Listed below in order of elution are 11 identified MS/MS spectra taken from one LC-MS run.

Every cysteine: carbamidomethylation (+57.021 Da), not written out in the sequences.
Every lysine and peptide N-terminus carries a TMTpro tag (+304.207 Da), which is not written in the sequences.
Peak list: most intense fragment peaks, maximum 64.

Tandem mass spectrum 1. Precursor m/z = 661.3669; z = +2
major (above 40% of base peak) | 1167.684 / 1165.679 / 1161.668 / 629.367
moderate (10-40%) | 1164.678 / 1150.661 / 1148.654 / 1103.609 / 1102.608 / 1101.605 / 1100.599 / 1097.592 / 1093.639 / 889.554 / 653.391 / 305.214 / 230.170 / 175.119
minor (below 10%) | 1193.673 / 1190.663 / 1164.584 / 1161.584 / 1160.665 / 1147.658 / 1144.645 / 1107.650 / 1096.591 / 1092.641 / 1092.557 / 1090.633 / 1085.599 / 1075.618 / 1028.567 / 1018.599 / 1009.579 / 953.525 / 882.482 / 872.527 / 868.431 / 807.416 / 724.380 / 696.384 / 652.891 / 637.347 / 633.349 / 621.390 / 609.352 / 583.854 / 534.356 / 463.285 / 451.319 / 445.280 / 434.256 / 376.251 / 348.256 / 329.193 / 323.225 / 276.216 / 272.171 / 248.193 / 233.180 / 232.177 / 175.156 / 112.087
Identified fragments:
  305.214 intact tag
  348.256 a1
  376.251 b1
  451.319 y1
  463.285 b2
  534.356 y2-CH4SO
  609.352 a4
  621.390 y3-CH4SO
  629.367 parent-CH4SO 2+
  637.347 b4
  696.384 a5
  724.380 b5
  807.416 b6-CH4SO
  882.482 y6-CH4SO
Proposed sequence: ASSSSM[Oxidation]K
Probability correct: 90%
Modifications: oxidation on M6
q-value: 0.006
Source protein: Sorting nexin-9 (SNX9, Q9Y5X1)

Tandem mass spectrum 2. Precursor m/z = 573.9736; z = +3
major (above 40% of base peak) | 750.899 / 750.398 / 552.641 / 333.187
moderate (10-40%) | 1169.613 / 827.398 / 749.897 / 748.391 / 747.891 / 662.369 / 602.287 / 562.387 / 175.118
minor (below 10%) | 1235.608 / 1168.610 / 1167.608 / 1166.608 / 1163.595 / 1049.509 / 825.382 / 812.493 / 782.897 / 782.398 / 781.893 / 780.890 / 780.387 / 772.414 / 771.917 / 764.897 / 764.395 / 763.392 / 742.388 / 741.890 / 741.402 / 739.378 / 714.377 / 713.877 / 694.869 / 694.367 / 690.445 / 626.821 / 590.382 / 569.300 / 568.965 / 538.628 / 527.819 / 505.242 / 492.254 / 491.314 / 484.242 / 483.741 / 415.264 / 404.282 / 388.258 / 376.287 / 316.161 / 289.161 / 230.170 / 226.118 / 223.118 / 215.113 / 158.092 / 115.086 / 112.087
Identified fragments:
  112.087 imm(R-NH3)
  158.092 y1-NH3
  175.118 y1
  215.113 y2-NH3
  316.161 y3-NH3
  333.187 y3
  376.287 a1
  404.282 b1
  483.741 y9-NH3 2+
  484.242 y9-NH3 2+ M+1
  491.314 b2
  492.254 y9 2+
  552.641 parent-CH4SO 3+
  562.387 a3
  590.382 b3
  602.287 y6
  694.367 b10 2+
  694.869 b10 2+ M+1
  764.395 b12-H2O 2+
  764.897 b12-H2O 2+ M+1
  827.398 y8
Proposed sequence: VSVM[Oxidation]RPQPGDTGR
Probability correct: 99%
Modifications: oxidation on M4
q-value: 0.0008
Source protein: Anthrax toxin receptor 1 (ANTXR1, Q9H6X2)

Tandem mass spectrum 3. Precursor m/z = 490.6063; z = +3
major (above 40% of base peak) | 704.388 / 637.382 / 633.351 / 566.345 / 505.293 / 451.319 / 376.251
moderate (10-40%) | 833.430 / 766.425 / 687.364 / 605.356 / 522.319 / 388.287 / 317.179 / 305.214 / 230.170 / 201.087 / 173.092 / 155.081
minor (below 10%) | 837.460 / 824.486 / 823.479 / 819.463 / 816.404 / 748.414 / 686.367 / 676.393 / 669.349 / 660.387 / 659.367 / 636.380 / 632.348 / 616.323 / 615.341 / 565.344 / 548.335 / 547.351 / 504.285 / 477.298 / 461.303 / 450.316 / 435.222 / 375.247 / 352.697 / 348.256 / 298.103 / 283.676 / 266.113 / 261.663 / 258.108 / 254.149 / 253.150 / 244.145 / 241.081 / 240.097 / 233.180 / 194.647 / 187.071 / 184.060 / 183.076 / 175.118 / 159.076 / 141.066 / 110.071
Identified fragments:
  159.076 int. AD-CO
  173.092 int. AE-CO
  183.076 int. AE-H2O
  187.071 int. AD
  201.087 int. AE
  240.097 int. EQ-H2O
  258.108 int. EQ
  283.676 y2 2+
  305.214 intact tag
  348.256 a1
  376.251 b1
  451.319 y1
  477.298 a2
  505.293 b2
  548.335 y2-H2O
  566.345 y2
  605.356 a3
  615.341 b3-H2O
  616.323 b3-NH3
  633.351 b3
  637.382 y3
  676.393 a4
  687.364 b4-NH3
  704.388 b4
  748.414 y4-H2O
  766.425 y4
  816.404 b5-NH3
  833.430 b5
  837.460 y5
Proposed sequence: AEQAEADK
Probability correct: 99%
Modifications: only the fixed ones
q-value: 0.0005

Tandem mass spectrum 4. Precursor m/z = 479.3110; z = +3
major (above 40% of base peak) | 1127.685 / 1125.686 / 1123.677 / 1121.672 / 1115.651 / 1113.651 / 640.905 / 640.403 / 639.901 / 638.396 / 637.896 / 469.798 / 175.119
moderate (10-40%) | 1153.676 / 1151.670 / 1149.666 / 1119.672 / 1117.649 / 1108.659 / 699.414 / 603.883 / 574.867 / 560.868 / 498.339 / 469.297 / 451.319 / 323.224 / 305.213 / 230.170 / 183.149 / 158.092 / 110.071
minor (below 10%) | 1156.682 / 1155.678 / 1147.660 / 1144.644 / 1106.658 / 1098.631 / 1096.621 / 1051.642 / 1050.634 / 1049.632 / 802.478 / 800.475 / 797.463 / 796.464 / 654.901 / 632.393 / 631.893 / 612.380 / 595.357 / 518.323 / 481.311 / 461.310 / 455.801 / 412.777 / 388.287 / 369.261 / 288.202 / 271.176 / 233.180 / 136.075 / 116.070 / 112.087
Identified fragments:
  112.087 imm(R-NH3)
  158.092 y1-NH3
  175.119 y1
  271.176 y2-NH3
  288.202 y2
  305.213 intact tag
  369.261 b1 2+
  412.777 b2 2+
  469.798 b3 2+
  481.311 y4-NH3
  498.339 y4
  518.323 b4 2+
  574.867 b5 2+
  595.357 y5-NH3
  612.380 y5
  699.414 y6
Proposed sequence: KSNPIIR
Probability correct: 99%
Modifications: only the fixed ones
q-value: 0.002
Source protein: NADH-cytochrome b5 reductase 3 (CYB5R3, P00387)

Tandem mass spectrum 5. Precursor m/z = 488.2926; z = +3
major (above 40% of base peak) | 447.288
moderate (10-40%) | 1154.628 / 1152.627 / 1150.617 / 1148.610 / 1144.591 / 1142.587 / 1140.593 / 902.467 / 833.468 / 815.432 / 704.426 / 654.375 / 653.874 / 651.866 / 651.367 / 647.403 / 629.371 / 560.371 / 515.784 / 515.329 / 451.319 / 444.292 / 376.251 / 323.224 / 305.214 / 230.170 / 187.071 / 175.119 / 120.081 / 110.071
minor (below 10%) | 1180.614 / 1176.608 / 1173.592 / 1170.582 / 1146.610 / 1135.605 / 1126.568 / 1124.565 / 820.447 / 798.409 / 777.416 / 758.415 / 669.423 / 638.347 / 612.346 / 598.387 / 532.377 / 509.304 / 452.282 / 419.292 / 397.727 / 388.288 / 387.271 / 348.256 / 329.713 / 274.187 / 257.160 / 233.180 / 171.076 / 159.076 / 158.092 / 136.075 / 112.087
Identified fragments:
  112.087 imm(R-NH3)
  120.081 imm(F)
  305.214 intact tag
  397.727 b4 2+
  451.319 y1
  452.282 b1
  509.304 b2
  598.387 y2
  638.347 b3
  669.423 y3
  777.416 b4-NH3
Proposed sequence: FGERAFK
Probability correct: 90%
Modifications: only the fixed ones
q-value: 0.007
Source protein: Albumin (ALB, P02768)

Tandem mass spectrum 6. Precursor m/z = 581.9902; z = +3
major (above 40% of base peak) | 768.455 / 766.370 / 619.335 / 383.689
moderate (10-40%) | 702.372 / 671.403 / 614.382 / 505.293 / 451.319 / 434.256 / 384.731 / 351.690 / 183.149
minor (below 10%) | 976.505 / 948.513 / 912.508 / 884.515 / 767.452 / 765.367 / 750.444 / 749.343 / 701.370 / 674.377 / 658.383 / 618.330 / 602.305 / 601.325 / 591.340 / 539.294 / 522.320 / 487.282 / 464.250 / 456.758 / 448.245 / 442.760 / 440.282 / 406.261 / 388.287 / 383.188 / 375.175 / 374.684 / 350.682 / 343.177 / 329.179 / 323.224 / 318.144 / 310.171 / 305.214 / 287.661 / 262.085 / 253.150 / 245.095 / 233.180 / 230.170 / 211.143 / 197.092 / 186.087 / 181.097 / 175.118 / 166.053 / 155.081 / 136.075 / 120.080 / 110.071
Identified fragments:
  136.075 imm(Y)
  155.081 int. PG
  183.149 int. PL-CO
  186.087 int. AN
  211.143 int. PL
  245.095 int. M[Oxidation]P
  262.085 int. NM[Oxidation]
  305.214 intact tag
  318.144 int. PGY
  384.731 y4 2+
  406.261 a1
  434.256 b1
  451.319 y1
  487.282 b2-H2O
  505.293 b2
  591.340 a3
  601.325 b3-H2O
  602.305 b3-NH3
  614.382 y2
  619.335 b3
  671.403 y3
  702.372 b4-CH4SO
  749.343 b4-NH3
  750.444 y4-H2O
  766.370 b4
  768.455 y4
  912.508 b6-CH4SO
  948.513 a6
  976.505 b6
Proposed sequence: EANM[Oxidation]PLPGYK
Probability correct: 99%
Modifications: oxidation on M4
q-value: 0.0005
Source protein: Plastin-3 (PLS3, P13797)

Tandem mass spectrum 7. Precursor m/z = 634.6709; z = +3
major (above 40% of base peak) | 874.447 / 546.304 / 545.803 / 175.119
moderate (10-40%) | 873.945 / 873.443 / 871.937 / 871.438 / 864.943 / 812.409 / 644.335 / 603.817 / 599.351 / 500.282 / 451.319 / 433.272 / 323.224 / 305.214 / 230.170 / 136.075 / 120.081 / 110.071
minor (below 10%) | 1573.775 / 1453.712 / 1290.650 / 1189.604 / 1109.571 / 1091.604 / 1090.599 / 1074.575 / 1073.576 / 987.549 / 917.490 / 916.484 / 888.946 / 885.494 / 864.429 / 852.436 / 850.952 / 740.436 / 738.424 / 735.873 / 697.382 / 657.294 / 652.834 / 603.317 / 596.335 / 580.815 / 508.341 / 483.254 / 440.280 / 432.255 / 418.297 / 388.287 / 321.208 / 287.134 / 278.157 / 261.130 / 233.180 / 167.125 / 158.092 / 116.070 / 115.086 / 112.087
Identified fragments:
  112.087 imm(R-NH3)
  120.081 imm(F)
  136.075 imm(Y)
  158.092 y1-NH3
  175.119 y1
  287.134 y2-NH3
  305.214 intact tag
  433.272 b1
  483.254 y4-NH3
  500.282 y4
  545.803 y9 2+
  596.335 b2
  599.351 y5
  603.317 y10 2+
  697.382 b3
  738.424 y6-NH3
  812.409 b4
  885.494 y7-NH3
  1073.576 y9-NH3
  1090.599 y9
Proposed sequence: QYTDSTFRVPVER
Probability correct: 99%
Modifications: only the fixed ones
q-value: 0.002
Source protein: Ceruloplasmin (CP, P00450)

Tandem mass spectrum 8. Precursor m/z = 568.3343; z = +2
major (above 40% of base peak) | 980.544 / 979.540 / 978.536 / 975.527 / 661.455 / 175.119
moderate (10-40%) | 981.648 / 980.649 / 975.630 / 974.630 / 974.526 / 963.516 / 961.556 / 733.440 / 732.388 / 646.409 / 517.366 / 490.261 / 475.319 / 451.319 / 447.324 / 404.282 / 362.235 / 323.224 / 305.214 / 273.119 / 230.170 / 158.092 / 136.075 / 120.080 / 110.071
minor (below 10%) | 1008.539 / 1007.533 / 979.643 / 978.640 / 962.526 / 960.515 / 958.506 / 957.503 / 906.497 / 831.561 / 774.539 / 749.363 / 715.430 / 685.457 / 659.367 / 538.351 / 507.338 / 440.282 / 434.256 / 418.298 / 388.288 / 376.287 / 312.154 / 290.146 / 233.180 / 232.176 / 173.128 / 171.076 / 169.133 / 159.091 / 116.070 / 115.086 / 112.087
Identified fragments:
  112.087 imm(R-NH3)
  158.092 y1-NH3
  175.119 y1
  273.119 y2-NH3
  290.146 y2
  305.214 intact tag
  376.287 a1
  404.282 b1
  490.261 y4
  517.366 b2
  646.409 b3
  715.430 b4-H2O
  732.388 y6
  733.440 b4
  961.556 b6
Proposed sequence: VLESLDR
Probability correct: 99%
Modifications: only the fixed ones
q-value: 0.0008
Source protein: BRI3-binding protein (BRI3BP, Q8WY22)

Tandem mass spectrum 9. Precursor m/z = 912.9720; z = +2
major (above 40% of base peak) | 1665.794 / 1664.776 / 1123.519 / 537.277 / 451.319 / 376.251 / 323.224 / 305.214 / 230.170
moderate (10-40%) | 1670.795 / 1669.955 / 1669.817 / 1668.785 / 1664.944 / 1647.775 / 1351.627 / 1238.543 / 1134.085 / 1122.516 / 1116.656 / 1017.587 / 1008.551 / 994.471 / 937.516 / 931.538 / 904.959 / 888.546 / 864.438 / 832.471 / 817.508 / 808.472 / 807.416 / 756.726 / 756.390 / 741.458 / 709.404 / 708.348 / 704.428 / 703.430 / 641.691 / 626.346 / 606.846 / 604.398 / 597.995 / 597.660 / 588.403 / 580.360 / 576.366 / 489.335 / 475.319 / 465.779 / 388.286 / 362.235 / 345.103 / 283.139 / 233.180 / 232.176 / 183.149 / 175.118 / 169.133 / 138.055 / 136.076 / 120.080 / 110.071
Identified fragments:
  120.080 imm(F)
  175.118 y1
  305.214 intact tag
  362.235 b1
  475.319 b2
  537.277 y4
  588.403 b3
  703.430 b4
  832.471 b5
  931.538 b6
  1122.516 y9
  1123.519 y9 M+1
Proposed sequence: GLIDEVNQDFTNR
Probability correct: 99%
Modifications: only the fixed ones
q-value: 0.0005
Source protein: Fibrinogen alpha chain (FGA, P02671)

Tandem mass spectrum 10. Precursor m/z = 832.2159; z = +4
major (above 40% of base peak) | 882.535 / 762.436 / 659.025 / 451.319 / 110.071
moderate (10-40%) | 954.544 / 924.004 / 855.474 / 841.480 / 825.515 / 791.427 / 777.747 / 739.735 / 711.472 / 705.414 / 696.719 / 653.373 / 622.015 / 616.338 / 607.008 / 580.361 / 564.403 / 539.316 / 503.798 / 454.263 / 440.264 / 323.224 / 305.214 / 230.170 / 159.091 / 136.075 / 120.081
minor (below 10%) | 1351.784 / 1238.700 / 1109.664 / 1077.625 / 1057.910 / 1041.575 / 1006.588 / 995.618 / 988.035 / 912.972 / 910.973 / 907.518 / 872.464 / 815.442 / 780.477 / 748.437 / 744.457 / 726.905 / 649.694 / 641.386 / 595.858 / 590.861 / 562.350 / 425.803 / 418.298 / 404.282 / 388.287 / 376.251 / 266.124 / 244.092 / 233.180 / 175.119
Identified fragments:
  110.071 imm(H)
  120.081 imm(F)
  159.091 imm(W)
  244.092 int. NE
  266.124 int. HQ
  305.214 intact tag
  425.803 b2 2+
  451.319 y1
  564.403 y2
  590.861 b5 2+
  616.338 b10 3+
  641.386 b6 2+
  659.025 b11 3+
  696.719 b12 3+
  705.414 b7 2+
  711.472 y3
  739.735 b13 3+
  762.436 b8 2+
  777.747 b14 3+
  815.442 b15 3+
  825.515 y4
  855.474 b9 2+
  872.464 b17 3+
  882.535 y5
  924.004 b10 2+
  988.035 b11 2+
  995.618 y6
  1109.664 y7
  1238.700 y8
  1351.784 y9
Proposed sequence: KINESTQNWHQLENIGNFIK
Probability correct: 99%
Modifications: only the fixed ones
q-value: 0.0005
Source protein: Calponin-1 (CNN1, P51911)

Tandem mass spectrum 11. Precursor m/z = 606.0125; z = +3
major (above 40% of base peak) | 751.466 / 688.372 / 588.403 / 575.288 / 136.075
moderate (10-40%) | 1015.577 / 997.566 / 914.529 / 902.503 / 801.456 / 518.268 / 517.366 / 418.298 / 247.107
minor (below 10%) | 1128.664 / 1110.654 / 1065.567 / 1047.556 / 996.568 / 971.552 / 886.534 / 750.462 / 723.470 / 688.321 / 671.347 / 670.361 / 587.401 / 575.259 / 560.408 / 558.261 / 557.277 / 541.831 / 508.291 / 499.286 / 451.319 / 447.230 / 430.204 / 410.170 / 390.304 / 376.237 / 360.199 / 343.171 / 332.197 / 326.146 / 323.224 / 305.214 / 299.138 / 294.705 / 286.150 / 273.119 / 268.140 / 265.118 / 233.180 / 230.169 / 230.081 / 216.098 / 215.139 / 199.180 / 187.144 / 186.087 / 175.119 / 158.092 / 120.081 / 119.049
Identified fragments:
  136.075 imm(Y)
  158.092 y1-NH3
  175.119 y1
  186.087 int. GQ
  187.144 int. TL-CO
  215.139 int. TL
  216.098 int. GAS
  247.107 int. YT-H2O
  265.118 int. YT
  273.119 int. SGQ
  286.150 y2-NH3
  305.214 intact tag
  343.171 y3-NH3
  360.199 y3
  390.304 a1
  418.298 b1
  430.204 y4-NH3
  447.230 y4
  517.366 b2
  518.268 y5
  557.277 y6-H2O
  558.261 y6-NH3
  560.408 a3
  575.288 y6
  588.403 b3
  670.361 y7-H2O
  671.347 y7-NH3
  688.372 y7
  723.470 a4
  751.466 b4
  801.456 y8
  886.534 a5
  902.503 y9
  914.529 b5
  997.566 b6-H2O
  1015.577 b6
  1047.556 y10-H2O
  1065.567 y10
  1110.654 b7-H2O
  1128.664 b7
Proposed sequence: LVAYYTLIGASGQR
Probability correct: 99%
Modifications: only the fixed ones
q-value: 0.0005
Source protein: Complement C3 (C3, P01024)

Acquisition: Organism: Homo sapiens. Digestion was done with trypsin. Data were collected with HCD fragmentation on Orbitrap Exploris 480.